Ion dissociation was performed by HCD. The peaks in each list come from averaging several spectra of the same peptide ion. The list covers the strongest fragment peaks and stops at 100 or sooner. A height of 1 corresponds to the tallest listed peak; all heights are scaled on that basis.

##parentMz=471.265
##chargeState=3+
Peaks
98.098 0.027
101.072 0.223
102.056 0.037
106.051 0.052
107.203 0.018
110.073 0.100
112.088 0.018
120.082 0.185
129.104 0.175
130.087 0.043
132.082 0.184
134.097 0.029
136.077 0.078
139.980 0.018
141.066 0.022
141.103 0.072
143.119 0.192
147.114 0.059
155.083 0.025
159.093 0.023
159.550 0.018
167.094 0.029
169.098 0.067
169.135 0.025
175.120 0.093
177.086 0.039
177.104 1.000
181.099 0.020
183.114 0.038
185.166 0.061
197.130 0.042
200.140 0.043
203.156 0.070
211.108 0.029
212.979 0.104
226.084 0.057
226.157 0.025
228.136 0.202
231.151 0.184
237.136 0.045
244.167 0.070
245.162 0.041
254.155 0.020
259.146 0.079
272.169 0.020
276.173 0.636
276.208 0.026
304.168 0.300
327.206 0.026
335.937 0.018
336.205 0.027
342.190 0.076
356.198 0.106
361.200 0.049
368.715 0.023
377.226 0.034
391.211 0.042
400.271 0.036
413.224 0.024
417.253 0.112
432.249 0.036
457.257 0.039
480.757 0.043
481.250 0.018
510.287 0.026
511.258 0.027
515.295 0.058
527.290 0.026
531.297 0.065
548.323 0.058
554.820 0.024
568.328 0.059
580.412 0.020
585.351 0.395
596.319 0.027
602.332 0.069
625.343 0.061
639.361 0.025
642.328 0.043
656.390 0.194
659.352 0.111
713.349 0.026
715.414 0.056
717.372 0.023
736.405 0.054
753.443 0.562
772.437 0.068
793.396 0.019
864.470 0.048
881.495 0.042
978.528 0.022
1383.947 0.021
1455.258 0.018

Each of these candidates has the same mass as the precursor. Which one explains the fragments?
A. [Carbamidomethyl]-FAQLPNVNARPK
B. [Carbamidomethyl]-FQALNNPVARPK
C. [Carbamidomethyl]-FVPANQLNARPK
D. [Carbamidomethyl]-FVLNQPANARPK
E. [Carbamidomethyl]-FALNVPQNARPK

[Carbamidomethyl]-FVLNQPANARPK (D).

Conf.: very strong
Peak annotations: [(101.072, "imm. Q"), (112.088, "imm. R-NH3"), (120.082, "imm. F"), (129.104, "y1-H2O"), (130.087, "y1-NH3"), (141.103, "internal PA-CO"), (147.114, "y1"), (169.098, "internal PA"), (177.104, "a1"), (200.140, "internal LN-CO"), (226.157, "y2-H2O"), (228.136, "internal LN"), (244.167, "y2"), (276.173, "a2"), (304.168, "b2"), (327.206, "internal VLN"), (342.190, "internal NAR"), (356.198, "internal LNQ"), (368.715, "y7-NH3++"), (377.226, "y7++"), (400.271, "y3"), (413.224, "internal ANAR"), (417.253, "b3"), (510.287, "internal PANAR"), (531.297, "b4"), (554.820, "y10++"), (568.328, "y5-NH3"), (585.351, "y5"), (639.361, "y6-NH3"), (642.328, "b5-NH3"), (656.390, "y6"), (659.352, "b5"), (753.443, "y7"), (864.470, "y8-NH3"), (881.495, "y8"), (978.528, "y9-NH3")]